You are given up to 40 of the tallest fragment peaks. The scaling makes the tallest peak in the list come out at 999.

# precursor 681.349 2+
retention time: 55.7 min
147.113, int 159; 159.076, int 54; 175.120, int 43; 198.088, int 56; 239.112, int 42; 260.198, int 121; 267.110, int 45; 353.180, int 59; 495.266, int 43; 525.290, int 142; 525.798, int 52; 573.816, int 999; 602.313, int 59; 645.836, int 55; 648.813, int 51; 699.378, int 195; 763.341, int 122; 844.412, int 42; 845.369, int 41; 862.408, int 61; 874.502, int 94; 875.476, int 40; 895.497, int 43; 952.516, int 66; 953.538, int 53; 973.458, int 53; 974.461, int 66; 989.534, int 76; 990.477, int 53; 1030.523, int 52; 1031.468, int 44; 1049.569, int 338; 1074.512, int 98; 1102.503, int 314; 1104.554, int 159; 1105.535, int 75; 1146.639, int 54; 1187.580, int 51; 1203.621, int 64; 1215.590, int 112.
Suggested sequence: ASVDDSRLEELK
Assignment confidence: high, 99%
Modified residues: none
Formula: C56H96N16O23
Theoretical neutral mass: 1360.6834 Da
Explained intensity: 35%
Cleavage: one end was not made by the enzyme
Matched peaks: 147.113 y1 | 159.076 b2 | 260.198 y2 | 495.266 y8++ | 602.313 y10++ | 645.836 y11++ | 844.412 b8 | 874.502 y7 | 973.458 b9 | 989.534 y8 | 1074.512 a10 | 1102.503 b10 | 1104.554 y9 | 1203.621 y10 | 1215.590 b11

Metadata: Source organism: Mus musculus. The sample was digested using trypsin. Acquisition details: instrument Orbitrap Exploris 480, fragmentation HCD.